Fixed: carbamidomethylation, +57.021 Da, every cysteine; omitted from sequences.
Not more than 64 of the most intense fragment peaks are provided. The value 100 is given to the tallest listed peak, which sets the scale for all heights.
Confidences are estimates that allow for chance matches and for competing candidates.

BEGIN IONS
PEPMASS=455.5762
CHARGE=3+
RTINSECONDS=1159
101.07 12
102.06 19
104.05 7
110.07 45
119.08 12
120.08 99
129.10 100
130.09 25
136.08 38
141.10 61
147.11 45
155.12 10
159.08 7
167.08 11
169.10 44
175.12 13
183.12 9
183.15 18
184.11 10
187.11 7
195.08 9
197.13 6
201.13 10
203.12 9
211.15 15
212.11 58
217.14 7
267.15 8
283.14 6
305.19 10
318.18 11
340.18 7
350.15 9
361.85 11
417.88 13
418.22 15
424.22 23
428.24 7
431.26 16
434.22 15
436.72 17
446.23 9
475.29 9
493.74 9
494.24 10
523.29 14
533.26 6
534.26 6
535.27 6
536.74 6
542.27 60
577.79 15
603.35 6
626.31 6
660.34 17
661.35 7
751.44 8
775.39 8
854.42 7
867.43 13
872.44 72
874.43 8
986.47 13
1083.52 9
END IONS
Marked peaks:
m/z 147.11: y1 +K
m/z 424.22: y4 +GGY
m/z 523.29: y5 +V
m/z 660.34: y6 +H
m/z 775.39: y7 +D
m/z 872.44: y8 +P
m/z 436.72: y8 2+
m/z 986.47: y9 +N
m/z 493.74: y9 2+
m/z 1083.52: y10 +P
m/z 542.27: y10 2+
m/z 577.79: y11 2+ +A
m/z 626.31: y12 2+ +P
m/z 417.88: y12 3+
m/z 211.15: b2 +LP
m/z 129.10: y1-H2O
m/z 130.09: y1-NH3
m/z 854.42: y8-H2O
m/z 533.26: y10-H2O 2+
m/z 183.15: a2
m/z 283.14: internal-APN
m/z 350.15: internal-PDH
m/z 110.07: H immonium
m/z 136.08: Y immonium
m/z 494.24: y9 2+ isotope
Rank 1: LPAPNPDHVGGYK (99%)
Formula: C62H93N17O18 | Theoretical neutral mass: 1363.6884 Da | Mass error: +13.4 ppm | Share of listed intensity explained: 50% | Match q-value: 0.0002 | From protein: Electrogenic aspartate/glutamate antiporter SLC25A13, mitochondrial (SLC25A13, Q9UJS0) | Position in protein: 629-641 | Cleavage: one end was not made by the enzyme | Order not fixed by the main ion series: G10-Y12

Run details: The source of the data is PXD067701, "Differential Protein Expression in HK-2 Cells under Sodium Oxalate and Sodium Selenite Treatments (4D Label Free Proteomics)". Species of origin: Homo sapiens. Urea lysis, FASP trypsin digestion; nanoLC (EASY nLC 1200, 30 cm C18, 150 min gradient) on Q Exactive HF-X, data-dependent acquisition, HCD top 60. Recorded for this sample: strain: HK-2; material: cells. Peptides were produced with trypsin as the protease. Frag. method: HCD.